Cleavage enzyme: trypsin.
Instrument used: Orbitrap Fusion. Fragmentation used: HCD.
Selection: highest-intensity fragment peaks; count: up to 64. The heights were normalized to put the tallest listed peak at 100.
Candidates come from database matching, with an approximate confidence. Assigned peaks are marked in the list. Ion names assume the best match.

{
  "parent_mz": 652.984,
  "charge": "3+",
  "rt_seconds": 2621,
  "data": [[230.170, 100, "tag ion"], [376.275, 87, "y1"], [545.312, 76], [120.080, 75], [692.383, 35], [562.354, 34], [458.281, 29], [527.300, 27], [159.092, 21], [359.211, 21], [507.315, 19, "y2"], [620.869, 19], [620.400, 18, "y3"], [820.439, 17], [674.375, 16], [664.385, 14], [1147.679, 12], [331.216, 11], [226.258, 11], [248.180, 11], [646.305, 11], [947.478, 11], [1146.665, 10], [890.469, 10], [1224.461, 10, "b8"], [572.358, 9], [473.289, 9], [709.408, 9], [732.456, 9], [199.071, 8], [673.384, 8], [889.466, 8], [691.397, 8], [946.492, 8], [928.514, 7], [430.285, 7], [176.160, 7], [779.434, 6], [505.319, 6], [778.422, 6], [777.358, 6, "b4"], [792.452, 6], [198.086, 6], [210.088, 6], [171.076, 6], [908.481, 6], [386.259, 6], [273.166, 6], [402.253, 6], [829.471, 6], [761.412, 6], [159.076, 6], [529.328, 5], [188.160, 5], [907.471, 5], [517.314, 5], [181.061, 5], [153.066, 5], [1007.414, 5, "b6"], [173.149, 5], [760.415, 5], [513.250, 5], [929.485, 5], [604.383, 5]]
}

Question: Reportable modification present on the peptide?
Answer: Yes, modified as follows: a TMT 6/10/11-plex tag on the N-terminus, carbamidomethylation on C2, carbamidomethylation on C7 and a TMT 6/10/11-plex tag on K12.

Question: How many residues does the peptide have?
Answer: 12 amino acid residues.

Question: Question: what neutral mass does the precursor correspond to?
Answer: 1955.930 Da, the result of (m/z minus 1.00728) times 3.

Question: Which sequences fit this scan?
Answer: [+229.1629]-QC[+57.0215]QMDDC[+57.0215]GILMK[+229.1629] (99%)

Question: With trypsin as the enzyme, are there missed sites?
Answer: Zero missed sites.

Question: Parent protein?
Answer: Kinetochore-associated protein 1 (KNTC1, P50748), residues 1167 to 1178.

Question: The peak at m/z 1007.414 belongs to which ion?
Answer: Peak at m/z 1007.414, assigned b6: the first 6 residues (QCQMDD), charge 1+.

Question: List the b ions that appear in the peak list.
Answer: b4, b6 and b8.